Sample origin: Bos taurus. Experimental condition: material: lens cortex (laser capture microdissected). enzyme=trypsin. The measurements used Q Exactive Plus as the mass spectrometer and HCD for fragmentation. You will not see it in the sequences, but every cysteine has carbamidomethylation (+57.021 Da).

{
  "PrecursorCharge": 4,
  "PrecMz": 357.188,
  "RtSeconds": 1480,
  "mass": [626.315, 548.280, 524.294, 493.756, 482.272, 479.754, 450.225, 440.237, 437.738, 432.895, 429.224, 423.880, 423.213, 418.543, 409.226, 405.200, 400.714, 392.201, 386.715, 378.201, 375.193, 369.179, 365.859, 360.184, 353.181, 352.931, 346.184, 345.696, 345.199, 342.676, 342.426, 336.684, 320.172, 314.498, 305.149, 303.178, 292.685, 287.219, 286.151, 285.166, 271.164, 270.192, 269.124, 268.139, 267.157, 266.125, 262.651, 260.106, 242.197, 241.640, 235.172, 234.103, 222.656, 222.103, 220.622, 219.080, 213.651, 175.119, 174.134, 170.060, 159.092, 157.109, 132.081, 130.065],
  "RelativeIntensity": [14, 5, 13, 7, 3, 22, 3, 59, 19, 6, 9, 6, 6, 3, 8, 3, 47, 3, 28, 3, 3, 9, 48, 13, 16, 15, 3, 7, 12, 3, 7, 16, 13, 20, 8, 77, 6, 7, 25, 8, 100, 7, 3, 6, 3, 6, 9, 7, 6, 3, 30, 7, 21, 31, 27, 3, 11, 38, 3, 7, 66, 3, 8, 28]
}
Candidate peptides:
- RIRDMQWHQR, probability 99%
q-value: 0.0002
Source protein: Beta-crystallin B2 (CRYBB2, P02522)
Organism: Bos taurus
Precursor neutral mass: 1424.723 Da
Residues whose order the peaks leave open: none
Matched peaks: y1-18 at 157.109, immonium W at 159.092, y1 at 175.119, b3^2+ at 213.651, y3^2+ at 220.622, a2 at 242.197, internal MQ at 260.106, b4-17^2+ at 262.651, internal HQ at 266.125, b2 at 270.192, b4^2+ at 271.164, y2-18 at 285.166, y2-17 at 286.151, y2 at 303.178, y4-17^2+ at 305.149, b5^2+ at 336.684, precursor-17^4+ at 352.931, precursor-17^4+ 13C at 353.181, y5-17^2+ at 369.179, b8^3+ at 375.193, b6-17^2+ at 392.201, b6^2+ at 400.714, y3-17 at 423.213, y9^3+ at 423.880, y3 at 440.237, b7^2+ at 493.756, b4-17 at 524.294, y4 at 626.315